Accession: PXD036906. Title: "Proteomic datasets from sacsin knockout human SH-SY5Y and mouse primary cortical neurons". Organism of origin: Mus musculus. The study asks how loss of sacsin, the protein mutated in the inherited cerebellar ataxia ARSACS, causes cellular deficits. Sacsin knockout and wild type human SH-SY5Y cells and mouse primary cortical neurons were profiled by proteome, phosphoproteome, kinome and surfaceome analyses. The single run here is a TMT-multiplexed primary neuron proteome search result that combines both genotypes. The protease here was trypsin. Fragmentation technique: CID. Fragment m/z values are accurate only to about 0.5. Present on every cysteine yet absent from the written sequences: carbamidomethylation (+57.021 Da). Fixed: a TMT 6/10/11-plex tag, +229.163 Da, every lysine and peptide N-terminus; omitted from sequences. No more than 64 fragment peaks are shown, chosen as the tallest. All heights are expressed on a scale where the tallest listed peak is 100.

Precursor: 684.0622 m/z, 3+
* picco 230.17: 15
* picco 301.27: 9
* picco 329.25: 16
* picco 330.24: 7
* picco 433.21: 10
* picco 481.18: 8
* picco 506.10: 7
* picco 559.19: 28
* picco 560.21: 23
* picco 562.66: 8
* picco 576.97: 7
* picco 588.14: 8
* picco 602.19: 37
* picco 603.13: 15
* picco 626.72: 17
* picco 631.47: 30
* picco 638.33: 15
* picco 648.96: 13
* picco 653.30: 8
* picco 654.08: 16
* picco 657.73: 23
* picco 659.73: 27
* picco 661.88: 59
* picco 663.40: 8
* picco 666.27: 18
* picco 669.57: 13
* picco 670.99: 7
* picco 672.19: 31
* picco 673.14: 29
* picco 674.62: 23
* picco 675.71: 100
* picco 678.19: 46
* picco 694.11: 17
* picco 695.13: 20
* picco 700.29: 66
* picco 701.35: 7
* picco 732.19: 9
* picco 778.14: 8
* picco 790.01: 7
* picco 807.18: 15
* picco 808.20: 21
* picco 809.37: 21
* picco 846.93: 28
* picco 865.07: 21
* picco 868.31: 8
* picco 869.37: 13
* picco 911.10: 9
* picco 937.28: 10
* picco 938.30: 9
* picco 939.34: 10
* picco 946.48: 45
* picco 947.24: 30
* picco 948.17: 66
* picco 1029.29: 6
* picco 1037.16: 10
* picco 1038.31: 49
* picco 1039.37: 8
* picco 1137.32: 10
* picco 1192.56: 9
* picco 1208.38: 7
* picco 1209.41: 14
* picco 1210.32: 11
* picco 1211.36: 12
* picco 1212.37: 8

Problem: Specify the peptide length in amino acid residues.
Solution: Length: 12 residues.

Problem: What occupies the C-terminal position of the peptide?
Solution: K = lysine.

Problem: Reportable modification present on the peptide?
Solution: The answer is no.

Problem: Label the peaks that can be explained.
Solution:
  433.21 y2
  602.19 b6 2+
  675.71 b7 2+
  678.19 parent-H2O 3+
  700.29 y5
  701.35 y5 isotope
  732.19 b4
  790.01 y10 2+
  846.93 y11 2+

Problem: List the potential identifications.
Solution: QNMENKFPGLGK (confidence 99%)

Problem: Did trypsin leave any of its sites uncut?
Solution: 1 skipped, after K6.

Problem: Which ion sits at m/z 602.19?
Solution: The signal at m/z 602.19 corresponds to b6 2+, namely the first 6 residues (QNMENK), charge 2+.

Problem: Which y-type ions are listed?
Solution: y2, y5, y10 and y11.